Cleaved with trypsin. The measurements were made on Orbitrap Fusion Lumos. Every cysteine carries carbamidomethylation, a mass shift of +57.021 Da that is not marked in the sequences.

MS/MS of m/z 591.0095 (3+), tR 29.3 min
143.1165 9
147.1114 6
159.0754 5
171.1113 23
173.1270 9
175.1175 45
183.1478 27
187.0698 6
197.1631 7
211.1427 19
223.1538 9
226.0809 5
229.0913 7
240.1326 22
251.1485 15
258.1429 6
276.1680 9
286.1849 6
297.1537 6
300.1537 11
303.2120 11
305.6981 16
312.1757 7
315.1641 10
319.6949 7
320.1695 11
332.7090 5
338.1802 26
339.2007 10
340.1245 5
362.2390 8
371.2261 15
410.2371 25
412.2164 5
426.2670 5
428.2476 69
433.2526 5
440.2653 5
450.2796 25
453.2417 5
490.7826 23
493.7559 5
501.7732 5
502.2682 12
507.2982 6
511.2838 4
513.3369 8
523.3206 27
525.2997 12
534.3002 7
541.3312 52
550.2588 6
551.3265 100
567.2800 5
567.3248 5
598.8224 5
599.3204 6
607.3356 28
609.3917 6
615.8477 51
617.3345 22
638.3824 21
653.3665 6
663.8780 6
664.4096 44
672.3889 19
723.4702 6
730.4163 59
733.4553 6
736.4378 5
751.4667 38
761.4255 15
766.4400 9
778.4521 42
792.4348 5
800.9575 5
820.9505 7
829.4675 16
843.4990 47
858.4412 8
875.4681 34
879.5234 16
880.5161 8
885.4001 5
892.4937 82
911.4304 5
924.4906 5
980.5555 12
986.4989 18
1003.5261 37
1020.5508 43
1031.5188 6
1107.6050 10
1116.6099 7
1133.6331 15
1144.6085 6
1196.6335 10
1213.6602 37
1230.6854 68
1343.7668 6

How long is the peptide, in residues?
Length: 15 residues.

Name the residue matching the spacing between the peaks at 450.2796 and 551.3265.
Between the peaks lies a gap of 101.0469, matching threonine (T), for which the residue mass is 101.0477.

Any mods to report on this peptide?
Negative.

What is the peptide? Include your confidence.
LGEKLPLQNNLTFKR
Probability correct: 99%
Alternative assignments: -

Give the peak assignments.
551.3265 = y4; 892.4937 = y7; 428.2476 = b4; 1230.6854 = y10; 541.3312 = b5; 615.8477 = y10++; 175.1175 = y1; 664.4096 = y5; 1020.5508 = y8; 778.4521 = y6; 751.4667 = b7; 1213.6602 = y10-NH3; 1003.5261 = y8-NH3; 875.4681 = y7-NH3; 607.3356 = y10-NH3++; 183.1478 = int(LP-CO); 523.3206 = b5-H2O; 410.2371 = b4-H2O; 450.2796 = y3; 171.1113 = b2; 240.1326 = int(EK-H2O); 638.3824 = b6; 211.1427 = int(LP); 672.3889 = y11++; 879.5234 = b8; 829.4675 = y14++; 1133.6331 = y9; 371.2261 = int(EKL); 761.4255 = y6-NH3; 502.2682 = y8-NH3++; 300.1537 = b3; 303.2120 = y2; 315.1641 = int(GEK); 339.2007 = int(PLQ); 1107.6050 = b10; 143.1165 = a2; 276.1680 = y4++; 513.3369 = a5; 1116.6099 = y9-NH3; 319.6949 = b6++; 229.0913 = int(NN); 534.3002 = y4-NH3; 820.9505 = y14-NH3++; 286.1849 = y2-NH3; 297.1537 = int(GEK-H2O); 723.4702 = a7; 733.4553 = b7-H2O; 1343.7668 = y11; 187.0698 = int(GE); 258.1429 = int(EK); 663.8780 = y11-NH3++; 736.4378 = y12++; 332.7090 = y5++; 433.2526 = y3-NH3; 567.3248 = y9++; 453.2417 = int(PLQN); 440.2653 = b8++; 800.9575 = y13++; 159.0754 = int(GE-CO); 501.7732 = y8-H2O++
Probably mixed in: SIHLLNGLGTR [z=2] - 338.1802 = b3; 617.3345 = y6; 730.4163 = y7; 843.4990 = y8; 980.5555 = y9